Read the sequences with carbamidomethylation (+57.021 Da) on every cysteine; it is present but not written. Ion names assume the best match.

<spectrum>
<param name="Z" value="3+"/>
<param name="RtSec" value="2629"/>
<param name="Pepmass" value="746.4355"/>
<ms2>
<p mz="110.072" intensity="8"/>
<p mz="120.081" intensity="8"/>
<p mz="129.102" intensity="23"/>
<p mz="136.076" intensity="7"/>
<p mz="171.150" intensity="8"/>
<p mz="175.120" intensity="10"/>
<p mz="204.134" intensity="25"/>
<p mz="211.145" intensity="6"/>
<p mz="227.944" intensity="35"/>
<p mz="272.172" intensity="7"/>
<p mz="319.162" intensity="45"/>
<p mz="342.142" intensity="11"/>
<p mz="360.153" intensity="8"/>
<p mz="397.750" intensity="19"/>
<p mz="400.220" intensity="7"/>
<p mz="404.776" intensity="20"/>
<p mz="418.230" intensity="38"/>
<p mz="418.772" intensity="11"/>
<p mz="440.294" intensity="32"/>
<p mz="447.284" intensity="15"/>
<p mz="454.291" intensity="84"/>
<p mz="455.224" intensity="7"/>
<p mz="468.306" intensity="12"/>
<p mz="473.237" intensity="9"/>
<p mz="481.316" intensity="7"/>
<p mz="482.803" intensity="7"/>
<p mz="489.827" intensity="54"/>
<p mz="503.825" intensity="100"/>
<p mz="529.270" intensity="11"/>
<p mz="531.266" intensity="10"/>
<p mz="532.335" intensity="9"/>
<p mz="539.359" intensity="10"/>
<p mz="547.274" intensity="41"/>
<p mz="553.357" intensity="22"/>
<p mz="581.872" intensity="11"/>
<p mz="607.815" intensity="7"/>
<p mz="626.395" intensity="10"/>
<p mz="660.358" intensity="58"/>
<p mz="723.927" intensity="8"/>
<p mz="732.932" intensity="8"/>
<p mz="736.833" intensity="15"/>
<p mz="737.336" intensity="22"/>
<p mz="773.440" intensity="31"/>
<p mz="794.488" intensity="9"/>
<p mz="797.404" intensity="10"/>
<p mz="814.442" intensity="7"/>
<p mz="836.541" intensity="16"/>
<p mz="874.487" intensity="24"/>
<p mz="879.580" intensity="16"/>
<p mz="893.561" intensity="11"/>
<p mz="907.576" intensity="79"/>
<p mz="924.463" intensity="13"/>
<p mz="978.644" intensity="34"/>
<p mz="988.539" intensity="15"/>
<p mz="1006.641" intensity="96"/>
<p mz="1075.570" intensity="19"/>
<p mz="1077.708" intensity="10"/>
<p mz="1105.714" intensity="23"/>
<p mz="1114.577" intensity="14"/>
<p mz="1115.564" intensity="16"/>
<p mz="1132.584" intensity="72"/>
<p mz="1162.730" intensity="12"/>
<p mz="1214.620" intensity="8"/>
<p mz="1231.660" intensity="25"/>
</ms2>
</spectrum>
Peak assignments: 204.134 = y2; 319.162 = y3; 418.230 = y4; 547.274 = y5; 660.358 = y6; 773.440 = y7; 874.487 = y8; 988.539 = y9; 1075.570 = y10; 1132.584 = y11; 1231.660 = y12; 626.395 = b5; 836.541 = b7; 418.772 = b7^2; 907.576 = b8; 454.291 = b8^2; 1006.641 = b9; 503.825 = b9^2; 1105.714 = b10; 553.357 = b10^2; 1162.730 = b11; 581.872 = b11^2; 732.932 = b14^2; 129.102 = y1-18; 400.220 = y4-18; 529.270 = y5-18; 1114.577 = y11-18; 1115.564 = y11-17; 1214.620 = y12-17; 607.815 = y12-17^2; 723.927 = b14-18^2; 879.580 = a8; 978.644 = a9; 211.145 = int. LP; 360.153 = int. GSNT
Leading candidate: IKDRLPLAVVGSNTIIEVN[Deamidated]GK
Confidence in the match: 99%
Chemical formula: C99H173N27O31; Intensity explained: 72%; Backbone bonds with an ion: 14 of 20; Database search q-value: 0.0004; Precursor neutral mass: 2236.285 Da

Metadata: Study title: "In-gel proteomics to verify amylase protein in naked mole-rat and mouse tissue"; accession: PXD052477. The study covers Mus musculus and Heterocephalus glaber. Sample details: extract: in-gel tryptic digest. The digest was prepared with trypsin. The fragmentation method was HCD, and the measurements were made on Orbitrap Exploris 480.